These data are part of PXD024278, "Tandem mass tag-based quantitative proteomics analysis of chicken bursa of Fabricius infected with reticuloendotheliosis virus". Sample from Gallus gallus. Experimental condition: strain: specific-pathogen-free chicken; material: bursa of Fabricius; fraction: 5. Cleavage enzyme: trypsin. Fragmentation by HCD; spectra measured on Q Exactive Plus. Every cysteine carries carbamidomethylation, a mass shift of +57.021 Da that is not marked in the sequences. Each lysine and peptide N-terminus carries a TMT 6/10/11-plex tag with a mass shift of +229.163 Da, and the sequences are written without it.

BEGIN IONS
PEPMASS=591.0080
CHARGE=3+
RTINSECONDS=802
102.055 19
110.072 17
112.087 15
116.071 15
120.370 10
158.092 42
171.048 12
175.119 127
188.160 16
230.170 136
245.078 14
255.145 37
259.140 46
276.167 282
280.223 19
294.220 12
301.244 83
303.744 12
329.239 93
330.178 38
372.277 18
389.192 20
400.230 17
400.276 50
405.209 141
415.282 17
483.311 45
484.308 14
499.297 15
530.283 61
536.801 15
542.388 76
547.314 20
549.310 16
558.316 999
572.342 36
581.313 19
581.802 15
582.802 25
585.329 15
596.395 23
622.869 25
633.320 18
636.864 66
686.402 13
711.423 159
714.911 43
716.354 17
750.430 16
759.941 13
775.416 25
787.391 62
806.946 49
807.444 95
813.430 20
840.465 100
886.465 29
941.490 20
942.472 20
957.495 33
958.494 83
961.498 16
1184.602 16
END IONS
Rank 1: KLEEGQEVGAPR (fairly high, 90%)
Mods: only the fixed ones
Chemical formula: C71[13C]8H133N19[15N]2O24
Theoretical neutral mass: 1770.0041 Da
Precursor error: -1.1 ppm
Bonds covered: 9 of 11
Neutral mass: 1770.002 Da
Residues whose order the peaks leave open: L2-E3, G5-Q6
Labelled peaks: 102.055 imm(E) | 112.087 imm(R-NH3) | 158.092 y1-NH3 | 175.119 y1 | 230.170 cleaved tag | 255.145 y2-NH3 | 294.220 b1++ | 400.230 y4 | 415.282 b3++ | 499.297 y5 | 572.342 b6++ | 585.329 precursor-NH3+++ | 636.864 b7++ | 686.402 b8++ | 714.911 b9++ | 750.430 b10++ | 813.430 y8 | 942.472 y9 | 1184.602 y11